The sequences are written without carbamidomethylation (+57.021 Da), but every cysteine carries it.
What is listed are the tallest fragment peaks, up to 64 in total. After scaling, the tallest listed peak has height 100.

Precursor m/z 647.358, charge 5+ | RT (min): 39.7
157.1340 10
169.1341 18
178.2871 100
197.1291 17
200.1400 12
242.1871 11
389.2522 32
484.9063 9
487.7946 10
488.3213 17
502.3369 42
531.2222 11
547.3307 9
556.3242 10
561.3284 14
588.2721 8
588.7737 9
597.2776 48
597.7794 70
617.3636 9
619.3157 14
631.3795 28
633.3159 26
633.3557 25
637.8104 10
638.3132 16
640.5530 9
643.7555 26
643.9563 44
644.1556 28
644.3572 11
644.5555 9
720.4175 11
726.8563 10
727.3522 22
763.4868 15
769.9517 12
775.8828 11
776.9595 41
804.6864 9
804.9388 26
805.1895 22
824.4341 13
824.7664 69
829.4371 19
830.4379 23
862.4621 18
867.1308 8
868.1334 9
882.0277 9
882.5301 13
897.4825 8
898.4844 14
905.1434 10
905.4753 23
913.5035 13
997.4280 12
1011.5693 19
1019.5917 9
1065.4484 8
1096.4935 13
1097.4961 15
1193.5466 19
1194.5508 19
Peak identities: no assignments
Putative peptide: no peptide assigned

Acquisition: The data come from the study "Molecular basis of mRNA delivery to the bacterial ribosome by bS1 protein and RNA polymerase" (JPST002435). The sample was taken from Escherichia coli. Sample conditions: fraction: peptide SEC fraction 5. Peptides were produced with trypsin as the protease. The mass spectrometer used was Orbitrap Fusion Lumos, with HCD as the fragmentation method.